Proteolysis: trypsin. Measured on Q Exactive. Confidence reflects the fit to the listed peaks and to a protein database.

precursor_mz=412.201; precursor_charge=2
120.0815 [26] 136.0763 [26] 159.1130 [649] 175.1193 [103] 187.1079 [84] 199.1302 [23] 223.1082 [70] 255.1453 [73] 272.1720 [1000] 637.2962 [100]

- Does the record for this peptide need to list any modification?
  No, there is none to report.

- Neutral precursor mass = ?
  822.387 Da, which is the difference m/z − 1.00728 multiplied by 2.

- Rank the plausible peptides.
  SVSYDPR
Reliability: probable, 95%

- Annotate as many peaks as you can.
  - 272.17: y2+
- 159.11: a2+
- 175.12: y1+
- 637.30: y5+
- 187.11: b2+
- 255.15: y2-NH3+
- 136.08: Imm-Y

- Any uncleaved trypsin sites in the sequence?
  None.

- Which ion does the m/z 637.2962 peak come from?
  Identity of m/z 637.2962: y5+ - the last 5 residues (SYDPR), charge 1+.

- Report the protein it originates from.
  Allergen Asp f 15 (AFUA_2G12630, O60022, Aspergillus fumigatus), residues 34 to 40.